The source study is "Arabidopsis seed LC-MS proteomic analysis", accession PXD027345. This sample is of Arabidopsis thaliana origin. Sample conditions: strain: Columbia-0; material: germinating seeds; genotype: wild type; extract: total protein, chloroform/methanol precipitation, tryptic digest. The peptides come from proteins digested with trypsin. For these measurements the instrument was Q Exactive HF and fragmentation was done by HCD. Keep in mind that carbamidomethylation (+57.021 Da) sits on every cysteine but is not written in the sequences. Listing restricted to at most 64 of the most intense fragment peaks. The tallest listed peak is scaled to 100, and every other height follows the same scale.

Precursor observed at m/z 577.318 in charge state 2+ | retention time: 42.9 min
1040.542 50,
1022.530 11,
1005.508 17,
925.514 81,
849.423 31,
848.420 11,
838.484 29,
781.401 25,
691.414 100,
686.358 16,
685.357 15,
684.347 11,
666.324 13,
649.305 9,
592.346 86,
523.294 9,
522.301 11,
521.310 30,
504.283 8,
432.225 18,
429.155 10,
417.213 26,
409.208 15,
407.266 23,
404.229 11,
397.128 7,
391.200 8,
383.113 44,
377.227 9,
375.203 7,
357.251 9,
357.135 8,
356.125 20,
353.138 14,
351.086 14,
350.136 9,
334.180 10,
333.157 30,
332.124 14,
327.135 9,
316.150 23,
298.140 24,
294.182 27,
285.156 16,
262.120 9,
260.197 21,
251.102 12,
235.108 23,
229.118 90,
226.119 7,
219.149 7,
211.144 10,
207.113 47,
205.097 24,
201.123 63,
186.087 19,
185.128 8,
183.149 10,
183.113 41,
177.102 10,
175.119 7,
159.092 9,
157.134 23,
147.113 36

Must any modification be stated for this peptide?
Modifications to report: none.

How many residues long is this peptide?
Number of residues: 10.

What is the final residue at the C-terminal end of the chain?
K (lysine).

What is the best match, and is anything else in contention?
LDSFVANFIK
Confidence: 99%
Close rivals: none found

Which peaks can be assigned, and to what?
691.414,y6
229.118,b2
592.346,y5
925.514,y8
201.123,a2
1040.542,y9
207.113,int(SF-28)
147.113,y1
333.157,int(ANF)
521.310,y4
838.484,y7
298.140,b3-18
316.150,b3
235.108,int(SF)
407.266,y3
260.197,y2
186.087,int(AN)
432.225,int(FVAN)
285.156,int(VAN)
332.124,int(DSF-18)
1022.530,y9-18
350.136,int(DSF)
262.120,int(NF)
504.283,y4-17
375.203,int(NFI)

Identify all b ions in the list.
b2 and b3.